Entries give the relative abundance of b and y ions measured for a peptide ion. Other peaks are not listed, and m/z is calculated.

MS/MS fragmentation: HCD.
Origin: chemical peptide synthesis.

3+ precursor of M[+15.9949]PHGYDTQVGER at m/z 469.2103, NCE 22
175.119 (4) <y1>;
181.095 (2) <y3(2+)>;
230.629 (11) <y4(2+)>;
245.095 (3) <b2>;
294.659 (5) <y5(2+)>;
301.623 (1) <b5(2+)>;
304.162 (3) <y2>;
345.182 (4) <y6(2+)>;
359.137 (11) <b6(2+)>;
361.183 (100) <y3>;
402.696 (1) <y7(2+)>;
409.661 (24) <b7(2+)>;
439.176 (1) <b4>;
460.251 (95) <y4>;
473.690 (32) <b8(2+)>;
523.224 (6) <b9(2+)>;
551.735 (1) <b10(2+)>;
581.268 (3) <y10(2+)>;
588.310 (16) <y5>;
602.239 (3) <b5>;
629.794 (1) <y11(2+)>;
689.358 (2) <y6>;
717.266 (13) <b6>;
804.385 (1) <y7>;
818.314 (10) <b7>;
946.372 (21) <b8>

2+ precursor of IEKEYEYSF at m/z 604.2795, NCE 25
166.086 (73) <y1>;
243.134 (27) <b2>;
253.118 (100) <y2>;
371.229 (3) <b3>;
396.692 (2) <b6(2+)>;
416.182 (16) <y3>;
478.224 (11) <b7(2+)>;
500.271 (9) <b4>;
521.740 (21) <b8(2+)>;
545.224 (4) <y4>;
663.335 (15) <b5>;
708.288 (3) <y5>;
792.377 (32) <b6>;
837.330 (1) <y6>;
955.441 (59) <b7>;
965.425 (51) <y7>;
1042.473 (38) <b8>;
1094.468 (25) <y8>

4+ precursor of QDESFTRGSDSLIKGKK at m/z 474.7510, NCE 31
147.113 (49) <y1>;
230.666 (7) <y4(2+)>;
244.093 (7) <b2>;
275.208 (8) <y2>;
287.208 (15) <y5(2+)>;
332.229 (51) <y3>;
343.750 (4) <y6(2+)>;
373.135 (1) <b3>;
387.266 (49) <y7(2+)>;
396.907 (10) <y11(3+)>;
430.589 (50) <y12(3+)>;
444.779 (3) <y8(2+)>;
460.324 (69) <y4>;
479.612 (74) <y13(3+)>;
504.723 (1) <b9(2+)>;
508.623 (100) <y14(3+)>;
516.806 (14) <y10(2+)>;
551.637 (25) <y15(3+)>;
562.236 (2) <b10(2+)>;
573.408 (43) <y5>;
583.964 (35) <b16(3+)>;
589.979 (18) <y16(3+)>;
594.857 (2) <y11(2+)>;
605.752 (3) <b11(2+)>;
645.380 (14) <y12(2+)>;
686.492 (6) <y6>;
718.915 (13) <y13(2+)>;
762.431 (22) <y14(2+)>;
773.524 (4) <y7>;
811.394 (2) <b15(2+)>

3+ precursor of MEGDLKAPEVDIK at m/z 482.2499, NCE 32
147.113 (47) <y1>;
260.197 (100) <y2>;
261.090 (40) <b2>;
350.697 (22) <y6(2+)>;
375.224 (17) <y3>;
433.139 (12) <b4>;
450.263 (13) <y8(2+)>;
474.292 (16) <y4>;
506.806 (14) <y9(2+)>;
546.223 (3) <b5>;
592.830 (20) <y11(2+)>;
603.335 (11) <y5>;
657.351 (30) <y12(2+)>;
700.388 (83) <y6>;
745.355 (3) <b7>;
771.425 (66) <y7>;
899.520 (23) <y8>;
971.450 (2) <b9>

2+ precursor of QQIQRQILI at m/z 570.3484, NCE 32
132.102 (22) <y1>;
245.186 (42) <y2>;
257.124 (26) <b2>;
327.688 (26) <b5(2+)>;
370.208 (10) <b3>;
391.717 (44) <b6(2+)>;
448.259 (14) <b7(2+)>;
504.801 (20) <b8(2+)>;
642.430 (27) <y5>;
654.368 (20) <b5>;
770.488 (57) <y6>;
782.427 (35) <b6>;
883.572 (100) <y7>;
895.511 (42) <b7>;
1011.631 (11) <y8>

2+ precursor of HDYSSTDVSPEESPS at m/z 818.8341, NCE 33
106.050 (1) <y1>;
203.103 (100) <y2>;
253.093 (13) <b2>;
290.135 (20) <y3>;
416.156 (7) <b3>;
419.177 (1) <y4>;
496.701 (3) <b9(2+)>;
503.188 (6) <b4>;
545.228 (1) <b10(2+)>;
548.220 (1) <y5>;
590.221 (4) <b5>;
645.273 (13) <y6>;
674.270 (1) <b12(2+)>;
691.268 (3) <b6>;
732.305 (5) <y7>;
806.295 (26) <b7>;
905.364 (25) <b8>;
946.400 (2) <y9>;
992.396 (28) <b9>;
1218.491 (5) <b11>;
1347.534 (5) <b12>;
1434.566 (6) <b13>

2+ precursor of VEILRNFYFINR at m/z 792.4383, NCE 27
175.119 (34) <y1>;
229.118 (22) <b2>;
289.162 (8) <y2>;
342.202 (12) <b3>;
402.246 (4) <y3>;
518.285 (4) <b8(2+)>;
549.314 (8) <y4>;
565.299 (5) <y8(2+)>;
591.819 (5) <b9(2+)>;
611.388 (7) <b5>;
621.841 (4) <y9(2+)>;
678.383 (100) <y10(2+)>;
712.378 (11) <y5>;
725.430 (6) <b6>;
859.446 (11) <y6>;
872.499 (7) <b7>;
973.489 (20) <y7>;
1035.562 (14) <b8>;
1182.631 (17) <b9>;
1295.715 (15) <b10>;
1409.758 (21) <b11>